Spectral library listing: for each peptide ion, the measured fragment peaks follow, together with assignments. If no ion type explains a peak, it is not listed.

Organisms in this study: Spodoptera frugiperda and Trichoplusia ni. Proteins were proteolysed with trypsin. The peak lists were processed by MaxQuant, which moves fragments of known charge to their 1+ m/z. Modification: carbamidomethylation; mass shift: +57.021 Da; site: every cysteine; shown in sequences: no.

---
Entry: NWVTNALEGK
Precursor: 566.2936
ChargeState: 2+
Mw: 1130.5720
mz_array: [129.102,130.086,147.113,159.092,201.123,204.134,216.098,273.135,283.118,284.102,287.135,301.130,315.166,333.177,386.203,400.200,446.261,517.299,631.341,732.388,831.456]
intensity_array: [21,10,15,42,13,27,10,100,8,15,25,28,27,22,14,9,15,12,11,40,36]
label: ["y1-H2O","y1-NH3","y1","imm(W)","int VT","y2","int TN","a2","b2-H2O","b2-NH3","int TNA","b2","y3-H2O","y3","int VTNA","b3","y4","y5","y6","y7","y8"]
Confidence: very high, 99%

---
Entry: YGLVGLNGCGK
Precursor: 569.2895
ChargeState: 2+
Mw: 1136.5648
mz_array: [129.102,130.086,133.043,136.076,143.118,147.113,171.113,193.097,204.134,221.092,275.081,334.176,364.165,421.186,518.201,535.232,648.315,705.334,804.403,974.510]
intensity_array: [52,25,25,100,12,36,11,11,14,79,22,36,19,30,10,38,14,74,33,11]
label: ["y1-H2O","y1-NH3","imm(C(cam))","imm(Y)","int GL-CO","y1","int GL","a2","y2","b2","int GCG","b3","y3","y4","y5-NH3","y5","y6","y7","y8","y10"]
Confidence: very high, 99%

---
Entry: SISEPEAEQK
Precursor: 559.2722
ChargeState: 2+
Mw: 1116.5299
mz_array: [129.102,130.087,147.113,173.129,189.087,199.071,199.108,201.087,201.123,217.082,227.103,257.161,258.145,270.145,275.171,288.156,298.140,386.204,399.189,404.215,427.183,475.252,555.239,604.294,684.322,701.347,812.379,917.421]
intensity_array: [5,2,3,100,5,2,3,2,19,6,7,4,7,6,7,4,7,5,3,3,8,9,5,2,2,39,2,14]
label: ["y1-H2O","y1-NH3","y1","a2","int SE-CO","int SE-H2O","int EP-CO","int EA","b2","int SE","int EP","y2-H2O","y2-NH3","b3-H2O","y2","b3","int PEA","y3-H2O","b4-H2O","y3","int EPEA","y4","int PEAEQ","y5","y6-NH3","y6","y7-H2O","y8"]
Confidence: very high, 99%

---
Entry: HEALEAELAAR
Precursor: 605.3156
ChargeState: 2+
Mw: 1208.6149
mz_array: [110.072,158.092,175.119,201.087,239.114,249.098,267.109,314.171,320.135,338.145,385.206,430.277,451.229,559.319,630.356,741.390,759.399,872.482,943.519,1054.551,1072.562,1209.621]
intensity_array: [100,4,17,3,30,18,52,5,21,11,3,10,3,4,17,3,16,20,66,5,39,11]
label: ["imm(H)","y1-NH3","y1","int EA","a2","b2-H2O","b2","int EAL","b3-H2O","b3","int ALEA","y4","b4","y5","y6","y7-H2O","y7","y8","y9","y10-H2O","y10","p"]
Confidence: very high, 99%